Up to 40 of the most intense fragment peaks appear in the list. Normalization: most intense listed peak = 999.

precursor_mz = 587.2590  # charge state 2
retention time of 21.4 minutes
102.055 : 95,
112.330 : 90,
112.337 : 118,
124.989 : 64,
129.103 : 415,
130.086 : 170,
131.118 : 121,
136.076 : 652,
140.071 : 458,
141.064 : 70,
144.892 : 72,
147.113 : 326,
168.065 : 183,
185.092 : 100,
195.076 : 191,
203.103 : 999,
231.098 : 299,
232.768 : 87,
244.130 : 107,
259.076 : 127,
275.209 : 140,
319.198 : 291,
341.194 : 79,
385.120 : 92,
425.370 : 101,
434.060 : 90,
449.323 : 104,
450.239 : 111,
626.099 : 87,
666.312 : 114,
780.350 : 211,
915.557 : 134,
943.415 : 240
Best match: TEYNSEMTAK 0.99
Modifications: none
Monoisotopic mass: 1172.5020 Da
Precursor error: +1.3 ppm
Intensity explained: 60%
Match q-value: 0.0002
Source protein: Oligoendopeptidase F (TPE_0617, S5ZYI4)
Location: 238-247
Order taken from the database: T1-E2, S5-E6, T8-A9
Assignments:
102.055 imm(E)
129.103 y1-H2O
130.086 y1-NH3
136.076 imm(Y)
147.113 y1
203.103 a2
231.098 b2
319.198 y3
450.239 y4
666.312 y6
780.350 y7
943.415 y8

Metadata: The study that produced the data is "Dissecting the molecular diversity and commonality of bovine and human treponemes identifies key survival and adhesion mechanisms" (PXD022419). Sample conditions: organism: Treponema pedis; material: cell pellet. Digestion was done with trypsin. Acquired on Q Exactive.